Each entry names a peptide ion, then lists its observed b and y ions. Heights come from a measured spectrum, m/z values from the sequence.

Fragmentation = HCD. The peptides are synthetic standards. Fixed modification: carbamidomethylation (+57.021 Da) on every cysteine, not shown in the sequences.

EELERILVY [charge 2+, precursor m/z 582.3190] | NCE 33
(182.081,100%) <y1>
(259.092,23%) <b2>
(281.150,48%) <y2>
(329.164,1%) <b5^2>
(372.177,1%) <b3>
(385.706,7%) <b6^2>
(442.248,3%) <b7^2>
(657.320,23%) <b5>
(663.419,14%) <y5>
(770.404,40%) <b6>
(792.461,29%) <y6>
(883.488,99%) <b7>
(905.545,67%) <y7>
(982.557,43%) <b8>
(1034.588,5%) <y8>

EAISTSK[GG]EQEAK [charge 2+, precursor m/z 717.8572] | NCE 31
(147.113,13%) <y1>
(201.087,55%) <b2>
(218.150,19%) <y2>
(314.171,8%) <b3>
(347.193,8%) <y3>
(467.235,7%) <y7^2>
(475.251,11%) <y4>
(517.759,10%) <y8^2>
(561.275,24%) <y9^2>
(604.294,17%) <y5>
(617.817,20%) <y10^2>
(846.432,17%) <y6>
(933.464,48%) <y7>
(1034.511,40%) <y8>
(1121.543,100%) <y9>
(1234.627,13%) <y10>

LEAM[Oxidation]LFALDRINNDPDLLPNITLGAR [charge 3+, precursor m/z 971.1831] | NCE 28
(175.119,5%) <y1>
(243.134,16%) <b2>
(303.178,4%) <y3>
(314.171,16%) <b3>
(416.262,2%) <y4>
(421.248,14%) <y8^2>
(461.206,16%) <b4>
(477.790,2%) <y9^2>
(517.309,9%) <y5>
(574.291,7%) <b5>
(588.808,1%) <b10^2>
(630.393,4%) <y6>
(640.372,4%) <y12^2>
(645.350,1%) <b11^2>
(721.359,4%) <b6>
(744.436,4%) <y7>
(759.393,1%) <b13^2>
(792.396,2%) <b7>
(816.906,3%) <b14^2>
(841.489,100%) <y8>
(922.946,3%) <b16^2>
(946.521,5%) <y17^2>
(954.573,17%) <y9>
(979.488,2%) <b17^2>
(1004.035,7%) <y18^2>
(1060.577,12%) <y19^2>
(1067.657,10%) <y10>
(1096.095,16%) <y20^2>
(1169.629,16%) <y21^2>
(1176.608,2%) <b10>
(1182.684,3%) <y11>
(1226.171,6%) <y22^2>
(1279.737,26%) <y12>
(1289.692,3%) <b11>
(1335.208,1%) <y24^2>
(1394.764,2%) <y13>
(1403.735,2%) <b12>
(1517.778,1%) <b13>
(1632.805,4%) <b14>

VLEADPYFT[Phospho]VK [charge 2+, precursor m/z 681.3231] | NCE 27
(147.113,19%) <y1>
(213.160,100%) <b2>
(342.202,24%) <b3>
(413.239,13%) <b4>
(417.694,9%) <y6^2>
(528.266,15%) <b5>
(625.319,43%) <b6>
(834.380,84%) <y6>
(949.407,29%) <y7>
(1020.444,58%) <y8>
(1149.486,53%) <y9>

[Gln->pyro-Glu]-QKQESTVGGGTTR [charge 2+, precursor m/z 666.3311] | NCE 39
(175.119,21%) <y1>
(240.134,37%) <b2>
(276.167,5%) <y2>
(368.193,26%) <b3>
(434.236,6%) <y4>
(491.257,15%) <y5>
(497.235,9%) <b4>
(548.279,100%) <y6>
(584.267,3%) <b5>
(647.347,49%) <y7>
(748.395,43%) <y8>
(835.427,78%) <y9>
(964.469,48%) <y10>
(1092.528,16%) <y11>

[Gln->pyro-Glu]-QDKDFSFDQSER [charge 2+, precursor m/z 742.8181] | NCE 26
(175.119,24%) <y1>
(304.162,7%) <y2>
(355.161,13%) <b3>
(391.194,30%) <y3>
(470.188,100%) <b4>
(519.252,65%) <y4>
(617.257,60%) <b5>
(629.789,35%) <y10^2>
(634.279,50%) <y5>
(687.302,4%) <y11^2>
(704.289,15%) <b6>
(781.348,54%) <y6>
(851.357,8%) <b7>
(868.380,93%) <y7>
(966.384,17%) <b8>
(1015.448,48%) <y8>
(1094.443,2%) <b9>
(1130.475,33%) <y9>
(1310.517,3%) <b11>